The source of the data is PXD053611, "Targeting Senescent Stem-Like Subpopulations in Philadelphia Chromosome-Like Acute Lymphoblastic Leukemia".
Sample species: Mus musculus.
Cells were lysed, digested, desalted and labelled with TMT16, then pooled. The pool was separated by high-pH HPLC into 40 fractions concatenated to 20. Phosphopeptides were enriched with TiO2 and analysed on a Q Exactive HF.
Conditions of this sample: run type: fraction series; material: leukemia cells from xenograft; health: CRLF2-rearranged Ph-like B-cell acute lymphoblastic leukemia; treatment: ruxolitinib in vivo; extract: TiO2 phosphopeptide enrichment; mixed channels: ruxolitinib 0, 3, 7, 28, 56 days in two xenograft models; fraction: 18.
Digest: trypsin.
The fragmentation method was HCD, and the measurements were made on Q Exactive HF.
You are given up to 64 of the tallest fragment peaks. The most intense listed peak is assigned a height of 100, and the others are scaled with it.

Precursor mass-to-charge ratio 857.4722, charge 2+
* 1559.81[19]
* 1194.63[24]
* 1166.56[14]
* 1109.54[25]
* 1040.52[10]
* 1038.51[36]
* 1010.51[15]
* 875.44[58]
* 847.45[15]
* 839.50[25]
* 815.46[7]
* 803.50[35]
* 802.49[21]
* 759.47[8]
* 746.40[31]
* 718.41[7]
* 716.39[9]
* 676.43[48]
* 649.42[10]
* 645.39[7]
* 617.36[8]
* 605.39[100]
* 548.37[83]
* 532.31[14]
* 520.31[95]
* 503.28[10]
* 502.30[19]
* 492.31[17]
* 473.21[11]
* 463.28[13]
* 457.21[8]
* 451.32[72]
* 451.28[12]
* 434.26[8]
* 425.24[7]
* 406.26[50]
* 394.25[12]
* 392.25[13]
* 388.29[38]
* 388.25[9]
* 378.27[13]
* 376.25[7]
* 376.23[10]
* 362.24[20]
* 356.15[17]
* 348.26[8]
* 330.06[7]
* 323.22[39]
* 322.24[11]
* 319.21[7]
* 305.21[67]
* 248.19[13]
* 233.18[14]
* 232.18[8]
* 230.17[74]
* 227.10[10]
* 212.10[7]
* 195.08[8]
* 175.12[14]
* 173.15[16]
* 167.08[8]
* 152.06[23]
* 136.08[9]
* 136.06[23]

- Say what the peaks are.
  451.32 = y(1) +K[TMTpro] | 548.37 = y(2) +P | 605.39 = y(3) +G | 676.43 = y(4) +A | 839.50 = y(5) +Y | 1194.63 = y(8) +PEE | 406.26 = b(1) +[TMTpro]-T | 520.31 = b(2) +N | 617.36 = b(3) +P | 746.40 = b(4) +E | 875.44 = b(5) +E | 1038.51 = b(6) +Y | 1109.54 = b(7) +A | 1166.56 = b(8) +G | 502.30 = b(2)-H2O | 503.28 = b(2)-NH3 | 378.27 = a(1) | 492.31 = a(2) | 718.41 = a(4) | 847.45 = a(5) | 1010.51 = a(6) | 212.10 = internal NP | 227.10 = internal PE | 356.15 = internal PEE | 136.08 = imm Y | 305.21 = whole tag

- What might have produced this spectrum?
  [TMTpro]-TNPEEYAGPK[TMTpro]
Conf.: firm

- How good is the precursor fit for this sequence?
  The theoretical m/z is 857.4688, which gives an error of +4.0 ppm.

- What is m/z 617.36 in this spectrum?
  m/z 617.36 is labelled b(3), which refers to the first 3 residues (TNP), charge 1+.

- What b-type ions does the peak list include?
  b1, b2, b3, b4, b5, b6, b7 and b8.

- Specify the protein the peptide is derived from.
  Protein disulfide-isomerase A2 (Pdia2, D3Z6P0), residues 132 to 141.